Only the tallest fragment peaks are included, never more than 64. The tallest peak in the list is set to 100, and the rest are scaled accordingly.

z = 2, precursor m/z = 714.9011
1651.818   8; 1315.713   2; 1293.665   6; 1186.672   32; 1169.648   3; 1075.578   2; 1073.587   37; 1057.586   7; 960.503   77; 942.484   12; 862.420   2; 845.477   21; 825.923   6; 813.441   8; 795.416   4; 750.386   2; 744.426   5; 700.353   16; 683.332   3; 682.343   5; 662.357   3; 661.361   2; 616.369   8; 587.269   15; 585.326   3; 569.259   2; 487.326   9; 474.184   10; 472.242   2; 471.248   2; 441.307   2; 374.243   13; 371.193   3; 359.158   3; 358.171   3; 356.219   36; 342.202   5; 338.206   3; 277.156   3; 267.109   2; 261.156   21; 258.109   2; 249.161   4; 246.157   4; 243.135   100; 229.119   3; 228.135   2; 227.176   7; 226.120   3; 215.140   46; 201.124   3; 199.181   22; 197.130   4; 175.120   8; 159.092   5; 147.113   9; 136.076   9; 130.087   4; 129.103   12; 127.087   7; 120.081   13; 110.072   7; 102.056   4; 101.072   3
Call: LELIDTQELINK
Match probability: 0.99
Modified residues: none
Formula: C63H109N15O22
Backbone bonds with an ion: 11 of 11
Protein match: Uncharacterized protein (HWQ14_02115, A0A7H8U9J0)
Position in protein: 231-242
Protein's organism: Enterobacter cloacae
Order not fixed by the main ion series: none
Assignments: 147.113 y1 +K; 261.156 y2 +N; 374.243 y3 +I; 487.326 y4 +L; 616.369 y5 +E; 744.426 y6 +Q; 845.477 y7 +T; 960.503 y8 +D; 1073.587 y9 +I; 1186.672 y10 +L; 1315.713 y11 +E; 243.135 b2 +LE; 356.219 b3 +L; 813.441 b7; 942.484 b8 +E; 129.103 y1-18; 130.087 y1-17; 472.242 y8-17^2; 1169.648 y10-17; 585.326 y10-17^2; 338.206 b3-18; 215.140 a2; 199.181 LI-28 internal; 201.124 ID-28 internal; 227.176 LI internal; 228.135 IN internal; 229.119 ID internal; 258.109 QE internal; 342.202 LID internal; 359.158 TQE internal; 371.193 QEL internal; 471.248 ELID internal; 474.184 DTQE internal; 101.072 imm Q; 102.056 imm E

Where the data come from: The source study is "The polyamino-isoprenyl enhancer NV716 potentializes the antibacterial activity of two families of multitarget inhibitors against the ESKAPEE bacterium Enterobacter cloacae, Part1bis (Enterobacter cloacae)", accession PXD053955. This sample is of Enterobacter cloacae origin. Conditions of this sample: strain: ATCC 23355; material: cell lysate; extract: streptavidin enrichment of click-labelled proteins. The protein sample was treated with trypsin for digestion. Acquired on Q Exactive Plus. The software merged each recognised isotope cluster into one peak at charge 1.